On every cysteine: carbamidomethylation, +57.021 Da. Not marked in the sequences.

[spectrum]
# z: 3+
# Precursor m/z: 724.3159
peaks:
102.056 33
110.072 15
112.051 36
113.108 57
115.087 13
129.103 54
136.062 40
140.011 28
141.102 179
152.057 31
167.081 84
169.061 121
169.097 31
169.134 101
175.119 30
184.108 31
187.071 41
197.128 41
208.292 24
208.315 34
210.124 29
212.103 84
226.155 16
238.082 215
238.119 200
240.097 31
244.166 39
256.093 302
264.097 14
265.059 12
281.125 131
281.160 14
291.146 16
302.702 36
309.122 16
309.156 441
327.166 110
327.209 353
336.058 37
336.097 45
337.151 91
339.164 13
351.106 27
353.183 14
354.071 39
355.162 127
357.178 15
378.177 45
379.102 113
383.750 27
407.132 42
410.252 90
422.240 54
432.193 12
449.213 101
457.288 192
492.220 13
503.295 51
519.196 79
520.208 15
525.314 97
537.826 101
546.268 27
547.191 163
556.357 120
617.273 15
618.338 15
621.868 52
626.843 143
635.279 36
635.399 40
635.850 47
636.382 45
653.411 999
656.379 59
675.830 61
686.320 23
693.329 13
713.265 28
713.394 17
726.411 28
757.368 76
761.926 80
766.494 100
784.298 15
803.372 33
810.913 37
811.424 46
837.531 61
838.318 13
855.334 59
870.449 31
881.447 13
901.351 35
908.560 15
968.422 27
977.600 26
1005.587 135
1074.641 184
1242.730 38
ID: EGS(ph)VPNS(ph)PAPS(ph)AALPVGRPK - almost certain
Share of listed intensity explained: 56%
Order not shown by the fragments: E1-G2, V4-S11, G17-R18, P19-K20
What each peak is:
- 653.411: y6
- 327.209: y6 2+
- 256.093: b3-H3PO4
- 457.288: y4
- 1074.641: y11-H3PO4
- 141.102: internal-PA-CO
- 547.191: internal-PNS(ph)PA
- 355.162: b4-H3PO4
- 169.061: b2-H2O
- 556.357: y5
- 379.102: internal-PNS(ph)
- 537.826: y11-H3PO4 2+
- 169.134: internal-VP-CO
- 766.494: y7
- 410.252: internal-PVGR
- 212.103: internal-PN
- 837.531: y8
- 129.103: y1-H2O
- 621.868: y13-H3PO4 2+
- 811.424: y16-H3PO4 2+ M+1
- 636.382: y6-NH3
- 336.097: internal-S(ph)PA
- 407.132: internal-APS(ph)A
- 187.071: b2
- 197.128: internal-VP
- 354.071: b3
- 244.166: y2
- 1242.730: y13-H3PO4
- 810.913: y16-H3PO4 2+
- 336.058: b3-H2O
- 901.351: b9-H3PO4
- 102.056: a1
- 184.108: internal-PN-CO
- 169.097: internal-PA
- 383.750: y7 2+
- 226.155: y2-H2O
- 617.273: internal-PS(ph)AALP
- 908.560: y9
- 265.059: internal-S(ph)P

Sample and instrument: In terms of species, the sample is from Neurospora crassa. Sample conditions: strain: FGSC 2489; genotype: wild type; medium: Vogel's salts, pre-grown on 2% sucrose; treatment: D-xylose; dose: 2 mM; time: 2 minute; extract: IMAC phosphopeptide enrichment. Instrument for these spectra: Q Exactive.